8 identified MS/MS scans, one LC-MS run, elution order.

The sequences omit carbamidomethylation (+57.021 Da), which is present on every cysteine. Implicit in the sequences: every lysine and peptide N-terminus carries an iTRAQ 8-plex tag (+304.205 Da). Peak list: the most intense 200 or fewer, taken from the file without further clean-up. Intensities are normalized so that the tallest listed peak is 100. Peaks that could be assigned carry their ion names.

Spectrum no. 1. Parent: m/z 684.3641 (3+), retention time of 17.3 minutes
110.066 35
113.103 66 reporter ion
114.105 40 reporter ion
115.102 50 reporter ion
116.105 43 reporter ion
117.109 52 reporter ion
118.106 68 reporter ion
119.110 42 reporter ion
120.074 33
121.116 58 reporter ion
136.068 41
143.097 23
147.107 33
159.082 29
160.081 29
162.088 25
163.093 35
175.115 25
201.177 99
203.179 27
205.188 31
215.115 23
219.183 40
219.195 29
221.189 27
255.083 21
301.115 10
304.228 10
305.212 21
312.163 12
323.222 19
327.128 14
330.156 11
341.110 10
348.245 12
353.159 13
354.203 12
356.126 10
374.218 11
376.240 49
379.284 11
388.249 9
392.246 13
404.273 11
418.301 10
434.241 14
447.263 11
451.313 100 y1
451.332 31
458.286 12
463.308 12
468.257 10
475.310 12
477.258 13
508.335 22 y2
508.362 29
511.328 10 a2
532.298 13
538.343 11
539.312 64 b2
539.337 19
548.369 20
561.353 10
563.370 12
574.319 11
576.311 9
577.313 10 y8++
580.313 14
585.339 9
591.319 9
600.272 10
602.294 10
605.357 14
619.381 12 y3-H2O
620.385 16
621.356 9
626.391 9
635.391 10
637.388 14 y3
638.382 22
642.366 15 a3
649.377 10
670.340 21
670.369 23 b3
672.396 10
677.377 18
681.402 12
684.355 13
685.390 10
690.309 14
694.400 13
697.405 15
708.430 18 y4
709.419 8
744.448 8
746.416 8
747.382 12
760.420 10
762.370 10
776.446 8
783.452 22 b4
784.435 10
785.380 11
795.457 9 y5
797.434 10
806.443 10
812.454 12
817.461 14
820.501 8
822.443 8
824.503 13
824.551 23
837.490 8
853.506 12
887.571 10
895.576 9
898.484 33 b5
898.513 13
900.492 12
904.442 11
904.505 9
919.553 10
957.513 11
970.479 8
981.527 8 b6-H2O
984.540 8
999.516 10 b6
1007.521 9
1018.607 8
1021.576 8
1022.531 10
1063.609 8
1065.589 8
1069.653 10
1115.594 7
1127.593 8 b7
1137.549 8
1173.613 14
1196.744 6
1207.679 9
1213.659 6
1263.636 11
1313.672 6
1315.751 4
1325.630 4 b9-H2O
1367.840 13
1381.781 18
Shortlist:
1. AYMLDTQESAEGK (0.99)
Bonds covered: 11 of 12
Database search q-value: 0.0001

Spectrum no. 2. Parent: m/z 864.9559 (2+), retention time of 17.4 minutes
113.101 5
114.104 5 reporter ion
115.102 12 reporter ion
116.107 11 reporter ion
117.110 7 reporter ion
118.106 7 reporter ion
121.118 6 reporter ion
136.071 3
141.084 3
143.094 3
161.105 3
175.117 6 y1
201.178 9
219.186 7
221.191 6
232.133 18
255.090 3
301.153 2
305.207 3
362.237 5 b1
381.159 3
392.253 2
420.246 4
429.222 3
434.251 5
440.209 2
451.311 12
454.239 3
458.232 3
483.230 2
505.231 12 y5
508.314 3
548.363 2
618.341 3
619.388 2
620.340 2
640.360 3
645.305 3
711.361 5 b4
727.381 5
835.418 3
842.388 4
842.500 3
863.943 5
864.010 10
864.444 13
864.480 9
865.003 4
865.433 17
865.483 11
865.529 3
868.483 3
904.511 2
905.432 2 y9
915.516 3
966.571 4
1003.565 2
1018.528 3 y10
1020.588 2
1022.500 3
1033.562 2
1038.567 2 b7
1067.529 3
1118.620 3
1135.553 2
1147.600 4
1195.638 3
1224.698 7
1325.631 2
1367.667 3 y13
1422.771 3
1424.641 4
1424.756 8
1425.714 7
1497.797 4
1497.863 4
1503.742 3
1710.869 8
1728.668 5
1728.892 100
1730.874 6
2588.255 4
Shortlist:
1. GGYEITIADASDGR (0.90)
Bonds covered: 6 of 13
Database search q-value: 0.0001

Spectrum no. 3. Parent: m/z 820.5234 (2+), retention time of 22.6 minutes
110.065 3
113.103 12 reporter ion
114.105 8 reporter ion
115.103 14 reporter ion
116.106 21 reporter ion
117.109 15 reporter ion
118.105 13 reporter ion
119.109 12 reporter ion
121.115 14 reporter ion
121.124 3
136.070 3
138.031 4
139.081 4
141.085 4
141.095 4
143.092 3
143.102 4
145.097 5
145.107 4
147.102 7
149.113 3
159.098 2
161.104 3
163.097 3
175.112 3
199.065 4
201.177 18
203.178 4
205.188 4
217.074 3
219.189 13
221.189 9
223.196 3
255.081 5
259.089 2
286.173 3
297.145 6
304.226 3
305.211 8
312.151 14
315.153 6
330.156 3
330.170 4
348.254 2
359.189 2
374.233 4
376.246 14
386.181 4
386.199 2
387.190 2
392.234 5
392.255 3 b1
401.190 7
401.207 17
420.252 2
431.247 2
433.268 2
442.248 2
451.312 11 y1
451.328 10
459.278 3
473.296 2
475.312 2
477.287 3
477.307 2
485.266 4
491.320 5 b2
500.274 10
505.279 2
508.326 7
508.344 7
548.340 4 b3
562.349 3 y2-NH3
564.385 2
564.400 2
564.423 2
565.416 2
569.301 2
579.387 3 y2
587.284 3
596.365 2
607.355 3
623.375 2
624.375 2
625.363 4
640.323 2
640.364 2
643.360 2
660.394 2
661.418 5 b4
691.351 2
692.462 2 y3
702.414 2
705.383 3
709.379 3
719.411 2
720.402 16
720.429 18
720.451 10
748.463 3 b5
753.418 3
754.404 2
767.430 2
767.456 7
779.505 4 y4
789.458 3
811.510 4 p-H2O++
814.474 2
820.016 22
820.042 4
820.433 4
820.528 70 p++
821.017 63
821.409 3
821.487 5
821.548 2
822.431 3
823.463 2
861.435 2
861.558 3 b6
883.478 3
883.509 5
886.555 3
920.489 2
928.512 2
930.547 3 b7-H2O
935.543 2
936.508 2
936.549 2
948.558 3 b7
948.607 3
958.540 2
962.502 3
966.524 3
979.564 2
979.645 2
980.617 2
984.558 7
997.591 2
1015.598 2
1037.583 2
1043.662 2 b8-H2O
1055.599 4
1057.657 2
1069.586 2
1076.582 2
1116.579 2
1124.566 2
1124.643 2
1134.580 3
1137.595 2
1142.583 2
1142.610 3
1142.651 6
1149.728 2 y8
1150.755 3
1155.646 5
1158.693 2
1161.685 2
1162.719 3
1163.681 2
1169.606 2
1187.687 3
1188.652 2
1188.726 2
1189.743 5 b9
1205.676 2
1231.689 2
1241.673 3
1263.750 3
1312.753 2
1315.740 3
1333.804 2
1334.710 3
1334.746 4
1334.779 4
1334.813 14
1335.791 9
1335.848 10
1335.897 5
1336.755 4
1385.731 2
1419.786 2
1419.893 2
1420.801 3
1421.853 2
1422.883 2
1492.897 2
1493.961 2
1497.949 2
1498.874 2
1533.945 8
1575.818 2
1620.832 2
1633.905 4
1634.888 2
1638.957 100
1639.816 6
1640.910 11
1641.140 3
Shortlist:
1. SVGLSLSLQK (0.90)
Bonds covered: 9 of 9
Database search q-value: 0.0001

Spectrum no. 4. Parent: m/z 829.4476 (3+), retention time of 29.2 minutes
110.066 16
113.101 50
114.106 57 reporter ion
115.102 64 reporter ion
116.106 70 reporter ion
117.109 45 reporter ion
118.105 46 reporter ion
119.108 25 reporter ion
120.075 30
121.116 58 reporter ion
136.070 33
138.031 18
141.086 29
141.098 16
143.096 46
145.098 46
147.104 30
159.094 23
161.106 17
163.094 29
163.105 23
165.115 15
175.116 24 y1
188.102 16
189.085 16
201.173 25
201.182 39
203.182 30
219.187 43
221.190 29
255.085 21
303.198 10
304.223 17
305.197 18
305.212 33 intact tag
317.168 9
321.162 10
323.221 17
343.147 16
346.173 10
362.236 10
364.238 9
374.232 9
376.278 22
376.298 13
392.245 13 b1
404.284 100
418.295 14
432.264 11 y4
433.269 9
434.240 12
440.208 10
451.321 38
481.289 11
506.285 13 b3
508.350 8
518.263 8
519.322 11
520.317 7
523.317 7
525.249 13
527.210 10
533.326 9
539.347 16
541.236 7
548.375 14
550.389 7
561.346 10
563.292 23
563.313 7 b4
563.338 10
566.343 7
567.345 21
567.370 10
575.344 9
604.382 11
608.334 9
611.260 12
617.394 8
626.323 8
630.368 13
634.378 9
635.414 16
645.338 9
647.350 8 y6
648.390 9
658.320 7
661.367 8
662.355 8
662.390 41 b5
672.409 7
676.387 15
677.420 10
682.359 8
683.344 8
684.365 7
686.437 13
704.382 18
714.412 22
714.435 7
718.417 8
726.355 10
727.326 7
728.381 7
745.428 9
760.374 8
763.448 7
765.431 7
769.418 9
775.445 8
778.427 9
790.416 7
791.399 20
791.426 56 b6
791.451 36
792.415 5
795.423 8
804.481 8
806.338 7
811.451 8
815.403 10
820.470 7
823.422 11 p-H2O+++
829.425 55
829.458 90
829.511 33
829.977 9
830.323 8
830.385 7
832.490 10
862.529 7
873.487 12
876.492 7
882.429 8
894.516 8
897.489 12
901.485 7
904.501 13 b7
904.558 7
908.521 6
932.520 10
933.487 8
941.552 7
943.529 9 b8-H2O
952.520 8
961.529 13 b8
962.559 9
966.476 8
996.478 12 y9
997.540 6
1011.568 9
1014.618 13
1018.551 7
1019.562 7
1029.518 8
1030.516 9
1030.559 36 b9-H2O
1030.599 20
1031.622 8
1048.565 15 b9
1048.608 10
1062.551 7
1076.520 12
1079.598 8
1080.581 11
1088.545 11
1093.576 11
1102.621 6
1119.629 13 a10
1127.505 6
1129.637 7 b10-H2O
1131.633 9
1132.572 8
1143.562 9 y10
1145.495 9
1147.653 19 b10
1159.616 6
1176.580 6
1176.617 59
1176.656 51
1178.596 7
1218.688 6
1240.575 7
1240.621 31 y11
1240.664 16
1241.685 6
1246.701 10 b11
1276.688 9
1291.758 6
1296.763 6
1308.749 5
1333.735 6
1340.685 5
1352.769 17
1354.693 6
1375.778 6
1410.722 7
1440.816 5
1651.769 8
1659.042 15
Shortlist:
1. SGGGVELGSVVPFTTM(ox)QSAVSR (0.99)
Bonds covered: 15 of 21
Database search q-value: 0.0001
Taxon: Arachis hypogaea

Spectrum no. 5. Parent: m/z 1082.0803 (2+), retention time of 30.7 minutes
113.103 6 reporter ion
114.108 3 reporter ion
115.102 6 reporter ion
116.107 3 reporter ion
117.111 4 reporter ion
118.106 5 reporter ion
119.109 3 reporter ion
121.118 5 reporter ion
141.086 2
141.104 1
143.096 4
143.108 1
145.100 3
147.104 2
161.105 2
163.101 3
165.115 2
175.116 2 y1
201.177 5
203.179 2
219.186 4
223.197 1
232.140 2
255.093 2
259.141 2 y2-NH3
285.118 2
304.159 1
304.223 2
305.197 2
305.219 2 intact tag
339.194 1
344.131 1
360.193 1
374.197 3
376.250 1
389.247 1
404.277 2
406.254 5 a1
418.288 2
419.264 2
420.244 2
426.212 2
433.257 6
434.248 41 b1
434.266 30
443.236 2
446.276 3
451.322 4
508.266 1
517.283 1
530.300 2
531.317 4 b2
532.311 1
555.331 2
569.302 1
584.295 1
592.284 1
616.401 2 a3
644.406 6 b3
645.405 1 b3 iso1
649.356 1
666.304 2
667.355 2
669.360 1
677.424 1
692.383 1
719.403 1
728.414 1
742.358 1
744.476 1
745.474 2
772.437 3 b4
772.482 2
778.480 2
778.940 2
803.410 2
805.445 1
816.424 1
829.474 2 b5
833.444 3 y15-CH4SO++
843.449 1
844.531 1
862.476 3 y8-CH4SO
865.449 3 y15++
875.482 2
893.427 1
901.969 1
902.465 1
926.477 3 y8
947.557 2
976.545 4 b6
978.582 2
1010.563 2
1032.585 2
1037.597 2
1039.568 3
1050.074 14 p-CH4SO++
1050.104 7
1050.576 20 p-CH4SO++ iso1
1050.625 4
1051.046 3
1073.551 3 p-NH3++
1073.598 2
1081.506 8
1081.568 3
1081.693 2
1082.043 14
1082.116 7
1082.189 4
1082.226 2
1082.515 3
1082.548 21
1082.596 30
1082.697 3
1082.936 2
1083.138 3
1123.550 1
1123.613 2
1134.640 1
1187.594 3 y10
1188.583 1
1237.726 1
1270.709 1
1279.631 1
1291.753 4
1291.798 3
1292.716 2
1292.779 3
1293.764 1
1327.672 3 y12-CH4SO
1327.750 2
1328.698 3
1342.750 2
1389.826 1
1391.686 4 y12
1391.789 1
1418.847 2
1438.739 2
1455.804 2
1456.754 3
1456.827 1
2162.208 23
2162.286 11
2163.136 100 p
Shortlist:
1. EPIQGFNFSTTTM(ox)LTR (0.90)
Bonds covered: 8 of 15
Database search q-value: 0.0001

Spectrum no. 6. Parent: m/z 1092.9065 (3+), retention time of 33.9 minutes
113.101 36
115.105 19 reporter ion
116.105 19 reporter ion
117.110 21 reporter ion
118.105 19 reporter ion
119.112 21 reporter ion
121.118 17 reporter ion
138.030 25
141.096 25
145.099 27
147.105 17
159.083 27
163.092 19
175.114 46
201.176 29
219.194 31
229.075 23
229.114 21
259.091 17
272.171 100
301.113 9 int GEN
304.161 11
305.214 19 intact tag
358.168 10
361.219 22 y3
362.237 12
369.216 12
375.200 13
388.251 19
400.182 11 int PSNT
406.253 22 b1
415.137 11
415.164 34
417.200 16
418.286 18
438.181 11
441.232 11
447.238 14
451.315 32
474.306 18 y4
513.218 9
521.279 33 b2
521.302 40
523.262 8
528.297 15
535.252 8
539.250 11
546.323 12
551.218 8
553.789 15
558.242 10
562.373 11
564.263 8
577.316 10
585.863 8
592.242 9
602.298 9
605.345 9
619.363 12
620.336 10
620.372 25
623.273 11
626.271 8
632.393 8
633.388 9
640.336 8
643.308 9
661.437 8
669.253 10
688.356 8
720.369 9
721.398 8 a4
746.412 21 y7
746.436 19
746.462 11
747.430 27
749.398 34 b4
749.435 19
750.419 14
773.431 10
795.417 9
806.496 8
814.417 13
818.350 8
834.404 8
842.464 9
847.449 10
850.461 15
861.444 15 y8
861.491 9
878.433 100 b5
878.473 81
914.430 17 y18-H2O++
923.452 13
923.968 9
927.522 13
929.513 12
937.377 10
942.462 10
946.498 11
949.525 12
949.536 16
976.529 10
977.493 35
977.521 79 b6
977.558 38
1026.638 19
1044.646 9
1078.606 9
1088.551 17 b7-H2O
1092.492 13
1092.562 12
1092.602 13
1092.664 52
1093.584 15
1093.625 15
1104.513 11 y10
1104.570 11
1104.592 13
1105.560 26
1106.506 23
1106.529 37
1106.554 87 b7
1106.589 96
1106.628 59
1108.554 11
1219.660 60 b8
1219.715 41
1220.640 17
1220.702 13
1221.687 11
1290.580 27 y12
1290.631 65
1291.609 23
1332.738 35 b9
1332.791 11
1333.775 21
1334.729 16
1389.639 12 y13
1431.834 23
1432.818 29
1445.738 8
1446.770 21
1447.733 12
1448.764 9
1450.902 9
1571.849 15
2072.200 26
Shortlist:
1. TDVEEVEIIVPSNTGVGENEDNSAISVR (0.99)
Bonds covered: 15 of 27
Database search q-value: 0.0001
Taxon: Arachis hypogaea

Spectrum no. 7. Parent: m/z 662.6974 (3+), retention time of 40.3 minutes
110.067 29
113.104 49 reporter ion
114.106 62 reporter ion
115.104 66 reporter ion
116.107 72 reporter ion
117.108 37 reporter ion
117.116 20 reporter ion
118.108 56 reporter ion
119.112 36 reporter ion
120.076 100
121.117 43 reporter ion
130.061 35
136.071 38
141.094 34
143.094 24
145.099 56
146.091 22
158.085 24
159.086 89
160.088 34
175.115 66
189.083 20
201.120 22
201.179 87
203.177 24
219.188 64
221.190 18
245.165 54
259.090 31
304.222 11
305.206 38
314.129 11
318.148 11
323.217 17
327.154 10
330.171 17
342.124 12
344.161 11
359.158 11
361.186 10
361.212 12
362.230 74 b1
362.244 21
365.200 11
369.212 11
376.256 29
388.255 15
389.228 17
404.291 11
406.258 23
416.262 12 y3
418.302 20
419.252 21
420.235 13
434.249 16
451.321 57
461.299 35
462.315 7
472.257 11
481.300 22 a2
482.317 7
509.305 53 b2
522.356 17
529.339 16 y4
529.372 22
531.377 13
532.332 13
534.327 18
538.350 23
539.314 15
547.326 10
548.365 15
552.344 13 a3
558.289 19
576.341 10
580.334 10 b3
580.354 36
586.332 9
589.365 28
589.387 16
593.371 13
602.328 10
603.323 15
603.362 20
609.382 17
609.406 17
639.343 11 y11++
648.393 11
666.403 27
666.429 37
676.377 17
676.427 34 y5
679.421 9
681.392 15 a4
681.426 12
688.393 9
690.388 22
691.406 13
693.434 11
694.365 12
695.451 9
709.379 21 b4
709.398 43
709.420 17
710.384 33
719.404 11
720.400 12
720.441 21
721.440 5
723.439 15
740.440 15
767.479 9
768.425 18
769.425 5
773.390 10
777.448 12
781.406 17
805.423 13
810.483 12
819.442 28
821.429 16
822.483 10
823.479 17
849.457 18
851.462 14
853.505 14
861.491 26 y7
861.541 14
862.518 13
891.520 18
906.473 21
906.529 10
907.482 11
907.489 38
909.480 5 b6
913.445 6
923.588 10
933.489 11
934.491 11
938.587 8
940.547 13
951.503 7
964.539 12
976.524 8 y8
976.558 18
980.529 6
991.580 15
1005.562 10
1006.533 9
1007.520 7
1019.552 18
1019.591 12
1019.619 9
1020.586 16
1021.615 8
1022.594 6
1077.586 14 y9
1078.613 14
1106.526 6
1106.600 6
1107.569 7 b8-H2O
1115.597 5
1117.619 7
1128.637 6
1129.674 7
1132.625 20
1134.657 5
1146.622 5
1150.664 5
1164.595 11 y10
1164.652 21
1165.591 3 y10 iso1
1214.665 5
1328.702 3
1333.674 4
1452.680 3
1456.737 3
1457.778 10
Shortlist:
1. GFAELSTDGQFLQLR (0.90)
Bonds covered: 11 of 14
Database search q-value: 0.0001
Taxon: Arachis hypogaea
Apparently also in the isolation window: GVQMEGLLWGASK, 3+, precursor 662.04. Ions: y1 = 451.321 | b2 = 461.299 | y2 = 538.350 | b3 = 589.365 | y3 = 609.382 | b4 = 720.400 | b7 = 1019.552 | b8 = 1132.625

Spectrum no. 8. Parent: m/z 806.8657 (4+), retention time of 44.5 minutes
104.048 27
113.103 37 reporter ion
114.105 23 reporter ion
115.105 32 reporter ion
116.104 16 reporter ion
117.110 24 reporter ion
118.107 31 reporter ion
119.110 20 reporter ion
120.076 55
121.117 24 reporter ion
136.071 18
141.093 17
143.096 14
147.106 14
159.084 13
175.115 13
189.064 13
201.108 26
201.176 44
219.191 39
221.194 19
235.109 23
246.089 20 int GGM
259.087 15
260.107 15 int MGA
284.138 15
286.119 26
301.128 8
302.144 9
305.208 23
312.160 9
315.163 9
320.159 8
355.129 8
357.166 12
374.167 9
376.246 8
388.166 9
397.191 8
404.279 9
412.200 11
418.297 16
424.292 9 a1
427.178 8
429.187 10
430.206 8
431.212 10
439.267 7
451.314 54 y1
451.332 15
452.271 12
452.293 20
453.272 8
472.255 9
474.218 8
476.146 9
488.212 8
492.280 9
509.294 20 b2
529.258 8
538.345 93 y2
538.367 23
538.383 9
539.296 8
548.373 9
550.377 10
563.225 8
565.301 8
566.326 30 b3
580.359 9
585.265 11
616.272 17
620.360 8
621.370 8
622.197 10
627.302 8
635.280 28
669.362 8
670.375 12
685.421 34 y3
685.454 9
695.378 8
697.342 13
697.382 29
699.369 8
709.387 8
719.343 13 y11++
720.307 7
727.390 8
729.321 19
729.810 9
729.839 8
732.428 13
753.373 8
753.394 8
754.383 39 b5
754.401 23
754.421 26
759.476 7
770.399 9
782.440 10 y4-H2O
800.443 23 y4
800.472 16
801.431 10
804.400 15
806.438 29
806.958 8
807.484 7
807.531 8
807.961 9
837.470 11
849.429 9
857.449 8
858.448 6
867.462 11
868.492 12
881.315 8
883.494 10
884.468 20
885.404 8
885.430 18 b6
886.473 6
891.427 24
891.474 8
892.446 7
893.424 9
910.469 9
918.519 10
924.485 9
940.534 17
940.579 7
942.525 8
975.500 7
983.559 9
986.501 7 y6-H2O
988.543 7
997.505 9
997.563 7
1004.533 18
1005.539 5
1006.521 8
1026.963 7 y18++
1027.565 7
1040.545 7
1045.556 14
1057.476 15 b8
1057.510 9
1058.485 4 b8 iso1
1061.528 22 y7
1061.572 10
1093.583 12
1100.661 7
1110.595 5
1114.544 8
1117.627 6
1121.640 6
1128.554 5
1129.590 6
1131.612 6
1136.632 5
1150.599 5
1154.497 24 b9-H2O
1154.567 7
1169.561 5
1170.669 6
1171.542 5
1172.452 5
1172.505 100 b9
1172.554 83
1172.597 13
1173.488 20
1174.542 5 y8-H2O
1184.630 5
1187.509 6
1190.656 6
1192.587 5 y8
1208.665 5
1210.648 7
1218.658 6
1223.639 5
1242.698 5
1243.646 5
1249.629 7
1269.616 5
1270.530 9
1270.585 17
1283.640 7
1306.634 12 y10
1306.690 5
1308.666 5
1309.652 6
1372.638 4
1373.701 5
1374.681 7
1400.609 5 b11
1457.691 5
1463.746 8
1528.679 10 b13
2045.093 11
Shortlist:
1. FGGMGMGDDPMGAMGAMGGMGGM(ox)DFSK (0.85)
Bonds covered: 16 of 26
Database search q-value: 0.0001

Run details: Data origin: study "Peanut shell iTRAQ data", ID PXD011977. organism=Arachis hypogaea. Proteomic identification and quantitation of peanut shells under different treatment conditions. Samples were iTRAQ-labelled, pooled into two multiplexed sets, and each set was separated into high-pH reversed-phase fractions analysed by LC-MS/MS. Conditions of this sample: run type: fraction series; material: shell; extract: high-pH reversed-phase peptide fraction; itraq channels: mixed treatment conditions. The sample was digested using trypsin. What were the spectra measured on? TripleTOF 5600.